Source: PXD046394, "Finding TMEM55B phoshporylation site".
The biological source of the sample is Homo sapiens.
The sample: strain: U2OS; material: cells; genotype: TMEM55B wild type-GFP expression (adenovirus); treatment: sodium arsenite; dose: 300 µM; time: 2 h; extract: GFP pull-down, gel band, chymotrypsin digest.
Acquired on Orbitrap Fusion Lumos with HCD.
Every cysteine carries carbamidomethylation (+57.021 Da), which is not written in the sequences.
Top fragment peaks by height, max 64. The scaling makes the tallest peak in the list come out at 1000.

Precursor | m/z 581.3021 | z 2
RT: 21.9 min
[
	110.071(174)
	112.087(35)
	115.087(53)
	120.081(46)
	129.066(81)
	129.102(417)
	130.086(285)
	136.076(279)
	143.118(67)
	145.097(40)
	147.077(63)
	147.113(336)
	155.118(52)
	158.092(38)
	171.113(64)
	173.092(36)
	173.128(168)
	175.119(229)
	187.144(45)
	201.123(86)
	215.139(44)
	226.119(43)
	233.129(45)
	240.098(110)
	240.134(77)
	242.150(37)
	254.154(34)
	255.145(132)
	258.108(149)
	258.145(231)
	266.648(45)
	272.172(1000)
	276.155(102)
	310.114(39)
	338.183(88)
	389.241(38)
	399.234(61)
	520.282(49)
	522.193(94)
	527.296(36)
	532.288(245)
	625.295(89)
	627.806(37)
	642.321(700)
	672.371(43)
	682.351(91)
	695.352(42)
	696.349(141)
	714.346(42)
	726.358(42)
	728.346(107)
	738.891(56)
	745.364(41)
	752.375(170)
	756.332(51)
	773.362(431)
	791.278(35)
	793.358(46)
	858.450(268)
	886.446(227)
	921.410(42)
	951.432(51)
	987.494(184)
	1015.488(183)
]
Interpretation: RIEQDMLEK [99%]
Molecular formula: C48H84N14O17S | Monoisotopic mass: 1160.5860 Da | Precursor mass error: +3.2 ppm | Matched intensity: 46% | Backbone bonds with an ion: 6 of 8 | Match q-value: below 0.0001 | Source protein: Nexilin (NEXN, Q0ZGT2) | Order taken from the database: R1-E3
Assigned peaks:
mz,ion
112.087,imm. R-NH3
129.102,y(1)-H2O
130.086,y(1)-NH3
147.113,y(1)
255.145,b(4)-H2O^2
258.145,y(2)-H2O
276.155,y(2)
389.241,y(3)
399.234,b(3)
520.282,y(4)
527.296,b(4)
625.295,b(5)-NH3
642.321,b(5)
745.364,y(6)-H2O
756.332,b(6)-NH3
773.362,b(6)
858.450,a(7)
886.446,b(7)
987.494,a(8)
1015.488,b(8)